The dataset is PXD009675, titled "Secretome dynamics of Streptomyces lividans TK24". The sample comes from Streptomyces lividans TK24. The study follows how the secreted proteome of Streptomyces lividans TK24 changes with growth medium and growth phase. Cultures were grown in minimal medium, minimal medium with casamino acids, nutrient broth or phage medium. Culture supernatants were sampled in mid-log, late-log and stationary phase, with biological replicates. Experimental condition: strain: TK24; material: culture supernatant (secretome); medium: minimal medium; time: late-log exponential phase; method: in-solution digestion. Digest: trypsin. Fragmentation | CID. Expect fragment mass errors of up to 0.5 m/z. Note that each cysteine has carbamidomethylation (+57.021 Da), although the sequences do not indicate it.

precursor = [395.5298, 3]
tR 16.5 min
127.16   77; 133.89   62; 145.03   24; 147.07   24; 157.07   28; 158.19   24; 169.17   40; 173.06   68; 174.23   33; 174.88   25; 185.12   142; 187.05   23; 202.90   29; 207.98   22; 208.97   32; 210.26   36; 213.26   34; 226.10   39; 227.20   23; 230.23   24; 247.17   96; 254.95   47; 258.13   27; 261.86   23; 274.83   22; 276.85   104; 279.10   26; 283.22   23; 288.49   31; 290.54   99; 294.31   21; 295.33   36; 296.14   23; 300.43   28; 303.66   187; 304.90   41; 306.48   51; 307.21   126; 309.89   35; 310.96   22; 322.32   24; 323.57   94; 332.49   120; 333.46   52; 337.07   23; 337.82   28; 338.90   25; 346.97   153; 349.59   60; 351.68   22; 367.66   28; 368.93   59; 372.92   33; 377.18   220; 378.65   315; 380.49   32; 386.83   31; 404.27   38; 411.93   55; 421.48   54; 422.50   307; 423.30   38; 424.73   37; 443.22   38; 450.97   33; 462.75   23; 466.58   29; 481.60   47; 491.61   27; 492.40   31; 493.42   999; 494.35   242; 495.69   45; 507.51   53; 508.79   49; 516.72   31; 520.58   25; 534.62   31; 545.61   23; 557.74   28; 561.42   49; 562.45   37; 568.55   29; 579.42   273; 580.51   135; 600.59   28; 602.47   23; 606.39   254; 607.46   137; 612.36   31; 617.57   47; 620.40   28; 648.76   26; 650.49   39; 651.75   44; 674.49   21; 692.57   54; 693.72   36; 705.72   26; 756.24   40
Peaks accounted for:
m/z 307.21: y2 +CK
m/z 422.50: y3 +D
m/z 493.42: y4 +A
m/z 247.17: y4++
m/z 606.39: y5 +L
m/z 303.66: y5++
m/z 230.23: b3 +GDG
m/z 579.42: b6 +HIV
m/z 290.54: b6++
m/z 692.57: b7 +L
m/z 346.97: b7++
m/z 494.35: y4 isotope
m/z 580.51: b6 isotope
Top hit: GDGHIVLADCK, 0.99
PTMs: only the fixed ones; Theoretical neutral mass: 1183.5656 Da; Error: +1.7 ppm; Backbone bonds with an ion: 5 of 10; Precursor neutral mass: 1183.568 Da; Residues the ladder does not order: G1-G3, H4-V6, C10-K11